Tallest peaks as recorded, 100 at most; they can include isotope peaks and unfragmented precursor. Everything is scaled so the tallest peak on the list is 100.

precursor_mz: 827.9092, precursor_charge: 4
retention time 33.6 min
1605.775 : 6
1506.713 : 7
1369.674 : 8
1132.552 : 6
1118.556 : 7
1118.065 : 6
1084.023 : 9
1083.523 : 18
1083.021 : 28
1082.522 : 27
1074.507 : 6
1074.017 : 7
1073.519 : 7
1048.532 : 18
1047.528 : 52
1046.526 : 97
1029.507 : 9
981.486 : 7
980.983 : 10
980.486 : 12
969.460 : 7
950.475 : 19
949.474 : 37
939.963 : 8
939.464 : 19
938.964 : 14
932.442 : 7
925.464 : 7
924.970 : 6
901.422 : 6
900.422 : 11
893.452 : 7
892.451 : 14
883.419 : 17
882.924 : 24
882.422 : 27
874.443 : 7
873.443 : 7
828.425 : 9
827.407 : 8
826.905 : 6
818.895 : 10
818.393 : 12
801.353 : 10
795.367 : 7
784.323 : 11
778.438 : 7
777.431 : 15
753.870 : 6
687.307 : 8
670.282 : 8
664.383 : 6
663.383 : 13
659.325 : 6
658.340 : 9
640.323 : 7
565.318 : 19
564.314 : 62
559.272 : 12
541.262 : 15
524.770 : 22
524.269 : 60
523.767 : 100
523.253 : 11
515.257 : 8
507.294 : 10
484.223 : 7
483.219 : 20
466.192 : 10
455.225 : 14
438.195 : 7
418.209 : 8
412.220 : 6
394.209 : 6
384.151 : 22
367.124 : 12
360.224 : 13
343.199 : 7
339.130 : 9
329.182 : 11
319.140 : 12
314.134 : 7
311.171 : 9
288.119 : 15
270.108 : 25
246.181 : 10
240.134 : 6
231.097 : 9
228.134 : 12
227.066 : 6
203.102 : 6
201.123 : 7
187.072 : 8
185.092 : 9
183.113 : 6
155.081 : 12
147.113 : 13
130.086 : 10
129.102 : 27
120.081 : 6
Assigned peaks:
ion	m/z
y1 +K	147.113
y2 +V	246.181
y3 +N	360.224
y4 +F	507.294
y5 +G	564.314
y6 +V	663.383
y7 +N	777.431
y8 +D	892.451
y9 +G	949.474
y10 +P	1046.526
y10²⁺	523.767
b3 +AGV	228.134
b4 +T	329.182
b6 +TE	559.272
b7 +V	658.340
b13	1369.674
b14²⁺ +H	753.870
b15²⁺ +E	818.393
b16²⁺ +Q	882.422
b17²⁺ +L	938.964
b20²⁺ +TEG	1082.522
y1-H2O	129.102
y1-NH3	130.086
y3-NH3	343.199
y9-NH3	932.442
y10-NH3	1029.507
y10-NH3²⁺	515.257
b4-H2O	311.171
b5-H2O	412.220
b6-H2O	541.262
b18-H2O²⁺	980.486
b20-H2O²⁺	1073.519
int. PG	155.081
int. VT-H2O	183.113
int. TT-H2O	185.092
int. EG	187.072
int. VT	201.123
int. TT	203.102
int. TE	231.097
int. PGD	270.108
int. TEG	288.119
int. GFN	319.140
int. PGDN	384.151
int. NVGF	418.209
int. PGDNV	483.219
imm(F)	120.081
int. PGDNV 13C	484.223
y10²⁺ 13C	524.269
y10²⁺ 13C2	524.770
y5 13C	565.318
y6 13C	664.383
y7 13C	778.438
b15²⁺ 13C	818.895
b16²⁺ 13C	882.924
b16²⁺ 13C2	883.419
y8 13C	893.452
b17²⁺ 13C	939.464
b17²⁺ 13C2	939.963
y9 13C	950.475
b18-H2O²⁺ 13C	980.983
b18-H2O²⁺ 13C2	981.486
y10 13C	1047.528
y10 13C2	1048.532
b20-H2O²⁺ 13C	1074.017
b20²⁺ 13C	1083.021
b20²⁺ 13C2	1083.523
b20²⁺ 13C3	1084.023
Ranked matches:
- AGVTTEVKSVEMHHEQLTEGVPGDNVGFNVK (99%)
Molecular formula: C142H226N40O49S
Calculated mass: 3307.6143 Da
Precursor error: -2.0 ppm
Bonds covered: 20 of 30
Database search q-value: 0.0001
Measured neutral mass: 3307.608 Da
Stretches of unproven order: A1-V3, T5-E6, K8-H13, T18-G20

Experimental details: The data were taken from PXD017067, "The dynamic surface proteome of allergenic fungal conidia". Sample details: organism: Alternaria alternata; material: resting conidia. Cleaved with trypsin. Spectra were acquired on Q Exactive.